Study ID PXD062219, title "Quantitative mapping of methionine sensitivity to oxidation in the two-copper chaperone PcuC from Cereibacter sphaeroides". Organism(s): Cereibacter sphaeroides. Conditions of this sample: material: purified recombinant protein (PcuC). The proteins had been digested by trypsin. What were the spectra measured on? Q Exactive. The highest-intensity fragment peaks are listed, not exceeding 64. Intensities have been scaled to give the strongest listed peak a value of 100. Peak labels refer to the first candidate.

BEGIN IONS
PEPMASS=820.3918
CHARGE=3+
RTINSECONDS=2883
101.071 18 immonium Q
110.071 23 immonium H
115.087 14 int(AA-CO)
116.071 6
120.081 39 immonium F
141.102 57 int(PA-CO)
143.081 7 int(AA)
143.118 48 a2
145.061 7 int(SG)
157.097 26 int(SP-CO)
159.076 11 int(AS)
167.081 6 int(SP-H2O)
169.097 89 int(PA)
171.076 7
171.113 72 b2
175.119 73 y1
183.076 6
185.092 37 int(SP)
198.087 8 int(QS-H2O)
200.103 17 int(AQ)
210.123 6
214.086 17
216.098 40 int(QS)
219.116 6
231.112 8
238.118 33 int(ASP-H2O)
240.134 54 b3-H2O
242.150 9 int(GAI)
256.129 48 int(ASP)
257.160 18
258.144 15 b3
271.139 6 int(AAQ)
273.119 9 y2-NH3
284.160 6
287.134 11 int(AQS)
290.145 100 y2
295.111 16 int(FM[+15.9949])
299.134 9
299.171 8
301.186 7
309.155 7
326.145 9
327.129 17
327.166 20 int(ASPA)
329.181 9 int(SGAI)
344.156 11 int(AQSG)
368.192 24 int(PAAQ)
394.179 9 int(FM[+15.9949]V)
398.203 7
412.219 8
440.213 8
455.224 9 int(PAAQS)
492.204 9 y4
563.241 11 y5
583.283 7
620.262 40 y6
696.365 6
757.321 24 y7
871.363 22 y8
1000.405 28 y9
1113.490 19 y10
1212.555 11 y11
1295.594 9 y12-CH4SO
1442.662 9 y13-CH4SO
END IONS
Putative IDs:
  VASPAAQSGAIFM[+15.9949]VIENHGASDDR (confidence 0.98)
Modified residues: oxidation on M13; Chemical formula: C103H163N31O37S; Precursor mass error: -0.5 ppm; Protein match: Copper chaperone PCu(A)C (D1114_16400, A0AAX1UHT2); Precursor neutral mass: 2458.154 Da; Order not shown by the fragments: V1-A2, P4-M13, S21-D22